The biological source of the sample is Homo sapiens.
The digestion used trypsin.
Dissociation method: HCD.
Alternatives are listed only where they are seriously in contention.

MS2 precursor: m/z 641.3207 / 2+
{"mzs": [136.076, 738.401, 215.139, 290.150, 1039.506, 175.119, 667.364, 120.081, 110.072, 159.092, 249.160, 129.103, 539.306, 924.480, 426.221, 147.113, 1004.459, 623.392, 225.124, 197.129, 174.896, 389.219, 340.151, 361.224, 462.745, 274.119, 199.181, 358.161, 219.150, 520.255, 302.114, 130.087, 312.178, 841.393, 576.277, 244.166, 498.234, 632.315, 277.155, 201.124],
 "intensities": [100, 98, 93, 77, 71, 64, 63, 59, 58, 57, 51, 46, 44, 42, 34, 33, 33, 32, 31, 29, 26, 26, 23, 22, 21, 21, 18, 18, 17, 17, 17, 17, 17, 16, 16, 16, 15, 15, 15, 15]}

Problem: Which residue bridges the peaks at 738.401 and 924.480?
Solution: The two peaks differ by 186.079; this matches tryptophan (W), residue mass 186.079.

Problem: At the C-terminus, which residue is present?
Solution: Arginine (R)

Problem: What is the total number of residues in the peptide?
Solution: Peptide length = 10 residues.

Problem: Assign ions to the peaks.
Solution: 110.072 -> H immonium, 159.092 -> W immonium, 175.119 -> y1, 215.139 -> a2, 225.124 -> b2-H2O, 274.119 -> internal DW-CO, 302.114 -> internal DW, 312.178 -> y2, 340.151 -> b3-H2O, 358.161 -> b3, 426.221 -> y3, 462.745 -> y7++, 520.255 -> y8++, 539.306 -> y4, 632.315 -> precursor-H2O++, 667.364 -> y5, 738.401 -> y6, 924.480 -> y7, 1039.506 -> y8

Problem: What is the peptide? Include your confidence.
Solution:
* EIDWAQLNHR, 0.99

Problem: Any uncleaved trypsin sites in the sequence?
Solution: Missed cleavages: none.

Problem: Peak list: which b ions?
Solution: b3.

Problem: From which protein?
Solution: Protein kinase C eta type (PRKCH, P24723), residues 616 to 625.

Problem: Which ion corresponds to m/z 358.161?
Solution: m/z: 358.161 | Ion: b3 | Description: the first 3 residues (EID), charge 1+